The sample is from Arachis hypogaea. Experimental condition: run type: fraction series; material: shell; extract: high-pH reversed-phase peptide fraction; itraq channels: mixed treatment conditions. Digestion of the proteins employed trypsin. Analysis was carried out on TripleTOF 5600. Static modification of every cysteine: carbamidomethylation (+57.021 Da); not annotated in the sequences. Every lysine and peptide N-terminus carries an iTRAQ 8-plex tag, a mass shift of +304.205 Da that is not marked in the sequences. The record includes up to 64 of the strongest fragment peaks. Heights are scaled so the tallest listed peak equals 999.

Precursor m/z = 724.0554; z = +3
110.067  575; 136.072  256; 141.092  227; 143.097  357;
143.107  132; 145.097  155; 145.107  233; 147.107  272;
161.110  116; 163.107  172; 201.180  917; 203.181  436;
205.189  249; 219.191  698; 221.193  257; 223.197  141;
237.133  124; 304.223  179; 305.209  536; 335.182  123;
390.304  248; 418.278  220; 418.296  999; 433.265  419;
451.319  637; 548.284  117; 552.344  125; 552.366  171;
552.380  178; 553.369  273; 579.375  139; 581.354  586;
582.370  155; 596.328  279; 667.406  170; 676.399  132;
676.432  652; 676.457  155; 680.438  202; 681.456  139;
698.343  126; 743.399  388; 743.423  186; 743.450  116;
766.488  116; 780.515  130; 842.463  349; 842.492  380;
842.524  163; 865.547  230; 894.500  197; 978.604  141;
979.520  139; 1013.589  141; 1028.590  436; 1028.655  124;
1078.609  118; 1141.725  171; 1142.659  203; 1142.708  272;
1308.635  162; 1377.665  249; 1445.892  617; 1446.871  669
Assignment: QYFVHVDDSVPQK - confident, 99%
Mods: only the fixed ones
Chemical formula: C85[13C]14H152N24[15N]2O28
Calculated monoisotopic mass: 2169.1680 Da
Share of listed intensity explained: 23%
Backbone bonds with an ion: 11 of 12
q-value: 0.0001
Taxon: Arachis hypogaea
Order taken from the database: none
Ions assigned: y3 at 676.432; y1 at 451.319; whole tag at 305.209; b1 at 433.265; b3 at 743.399; b4 at 842.463; b2 at 596.328; b9-H2O at 1377.665; b8 at 1308.635; b5 at 979.520; y2 at 579.375; b9++ at 698.343; b6 at 1078.609